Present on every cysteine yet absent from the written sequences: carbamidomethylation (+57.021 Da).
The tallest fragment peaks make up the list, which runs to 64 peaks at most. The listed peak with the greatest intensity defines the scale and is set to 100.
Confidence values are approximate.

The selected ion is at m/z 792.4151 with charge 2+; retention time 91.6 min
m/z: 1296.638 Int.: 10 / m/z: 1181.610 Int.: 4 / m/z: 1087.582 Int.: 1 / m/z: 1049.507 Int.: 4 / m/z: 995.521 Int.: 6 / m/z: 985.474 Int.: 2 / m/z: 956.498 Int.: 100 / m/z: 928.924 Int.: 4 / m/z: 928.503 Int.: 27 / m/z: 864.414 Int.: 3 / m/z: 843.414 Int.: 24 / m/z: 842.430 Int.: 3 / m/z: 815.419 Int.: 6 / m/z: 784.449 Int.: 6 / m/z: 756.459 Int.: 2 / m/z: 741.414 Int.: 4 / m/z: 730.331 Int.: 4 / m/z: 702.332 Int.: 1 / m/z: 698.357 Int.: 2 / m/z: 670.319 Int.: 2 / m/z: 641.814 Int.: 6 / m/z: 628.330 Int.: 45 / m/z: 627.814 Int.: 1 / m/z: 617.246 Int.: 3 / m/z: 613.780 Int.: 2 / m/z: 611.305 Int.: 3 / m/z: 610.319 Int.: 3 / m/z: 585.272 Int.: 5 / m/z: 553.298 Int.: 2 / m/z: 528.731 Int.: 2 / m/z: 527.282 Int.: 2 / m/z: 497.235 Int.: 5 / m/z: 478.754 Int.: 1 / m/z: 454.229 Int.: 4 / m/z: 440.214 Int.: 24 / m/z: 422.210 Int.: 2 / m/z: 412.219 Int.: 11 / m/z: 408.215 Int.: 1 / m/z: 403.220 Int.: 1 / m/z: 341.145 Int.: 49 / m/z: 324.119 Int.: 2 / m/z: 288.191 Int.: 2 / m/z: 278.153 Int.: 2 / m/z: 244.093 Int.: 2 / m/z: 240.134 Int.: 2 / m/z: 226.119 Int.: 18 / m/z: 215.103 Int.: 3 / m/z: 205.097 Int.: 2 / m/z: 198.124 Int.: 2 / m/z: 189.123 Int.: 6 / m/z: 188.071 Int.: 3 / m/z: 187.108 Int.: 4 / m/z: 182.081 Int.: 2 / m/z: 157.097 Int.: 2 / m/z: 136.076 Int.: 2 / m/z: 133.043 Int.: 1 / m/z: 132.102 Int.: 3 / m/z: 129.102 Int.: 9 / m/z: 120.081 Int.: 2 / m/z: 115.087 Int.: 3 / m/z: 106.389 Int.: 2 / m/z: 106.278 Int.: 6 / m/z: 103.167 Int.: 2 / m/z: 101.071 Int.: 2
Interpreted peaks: 132.102 y1 | 189.123 y2 | 288.191 y3 | 403.220 y4 | 628.330 y6 | 741.414 y7 | 617.246 b5 | 730.331 b6 | 843.414 b7 | 422.210 b7 2+ | 956.498 b8 | 478.754 b8 2+ | 527.282 b9 2+ | 1181.610 b10 | 1296.638 b11 | 698.357 b12 2+ | 610.319 y6-H2O | 611.305 y6-NH3 | 702.332 a6 | 815.419 a7 | 928.503 a8 | 129.102 int VG-CO | 157.097 int VG | 187.108 int DV-CO | 198.124 int PQ-CO | 215.103 int DV | 226.119 int PQ | 244.093 int DQ | 341.145 int PQD | 440.214 int PQDV | 454.229 int IPQD | 497.235 int PQDVG | 101.071 immonium Q | 133.043 immonium C(cam)
Suggested sequence: GDQCRIIIPQDVGL (99%)
Mods: only the fixed ones; Formula: C67H114N20O22S; Error: +1.2 ppm; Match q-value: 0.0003; Protein match: Heat shock 70 kDa protein 12A (HSPA12A, O43301); Taxon: Homo sapiens; Observed mass: 1582.816 Da; Stretches of unproven order: G1-R5

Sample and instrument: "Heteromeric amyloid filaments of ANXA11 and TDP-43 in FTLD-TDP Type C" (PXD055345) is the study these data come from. The specimen is from Homo sapiens. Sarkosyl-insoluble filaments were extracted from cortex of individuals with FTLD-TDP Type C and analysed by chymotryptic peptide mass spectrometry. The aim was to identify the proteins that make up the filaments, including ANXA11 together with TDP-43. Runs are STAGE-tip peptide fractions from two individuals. Conditions of this sample: material: prefrontal cortex, sarkosyl-insoluble filament extract; clinical group: FTLD-TDP type C; extract: sarkosyl-insoluble, chymotrypsin digest; fraction: 3. enzyme=chymotrypsin. Fragment spectra were generated by HCD and measured on Q Exactive Plus.